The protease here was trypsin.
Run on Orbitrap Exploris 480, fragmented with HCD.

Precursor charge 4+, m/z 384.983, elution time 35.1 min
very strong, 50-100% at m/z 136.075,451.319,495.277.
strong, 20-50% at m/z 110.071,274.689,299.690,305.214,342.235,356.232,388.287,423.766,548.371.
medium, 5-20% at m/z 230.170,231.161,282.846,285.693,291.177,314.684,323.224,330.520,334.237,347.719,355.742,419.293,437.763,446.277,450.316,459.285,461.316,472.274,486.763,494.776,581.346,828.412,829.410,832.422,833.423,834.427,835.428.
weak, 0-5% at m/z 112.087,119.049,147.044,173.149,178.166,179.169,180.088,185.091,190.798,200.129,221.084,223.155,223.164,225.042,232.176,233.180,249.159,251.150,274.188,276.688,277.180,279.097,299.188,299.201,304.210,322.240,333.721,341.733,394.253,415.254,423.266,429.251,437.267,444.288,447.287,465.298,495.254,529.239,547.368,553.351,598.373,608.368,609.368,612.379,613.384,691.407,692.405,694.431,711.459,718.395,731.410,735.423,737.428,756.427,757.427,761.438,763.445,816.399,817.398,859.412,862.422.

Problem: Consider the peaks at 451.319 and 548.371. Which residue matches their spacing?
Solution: The gap is 97.052, which matches proline (P), residue mass 97.053.

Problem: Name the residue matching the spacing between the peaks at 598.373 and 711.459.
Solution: The spacing comes out at 113.086. That corresponds to leucine or isoleucine (L/I), residue mass 113.084.

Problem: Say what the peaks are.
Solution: imm. H at 110.071, imm. R-NH3 at 112.087, imm. Y at 136.075, b2^3 at 200.129, internal-HL-CO at 223.155, b1^2 at 231.161, internal-HL at 251.150, y2^2 at 274.689, internal-YD at 279.097, b2-NH3^2 at 291.177, b2^2 at 299.690, intact tag at 305.214, b5^3 at 330.520, b3-NH3^2 at 347.719, b3^2 at 356.232, b4-NH3^2 at 429.251, b4^2 at 437.763, y1 at 451.319, b1 at 461.316, b5-NH3^2 at 486.763, b5^2 at 495.277, internal-HLYD at 529.239, y2 at 548.371, b2-NH3 at 581.346, b2 at 598.373, b3-NH3 at 694.431, b3 at 711.459

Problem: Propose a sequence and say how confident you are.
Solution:
  [TMTpro]-RHLYDPK[TMTpro] | 98%

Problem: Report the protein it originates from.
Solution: Calponin-1 (CNN1, P51911), residues 186 to 192; it is shared, with other genes numbering 2.

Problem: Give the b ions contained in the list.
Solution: b1, b2, b3, b4 and b5.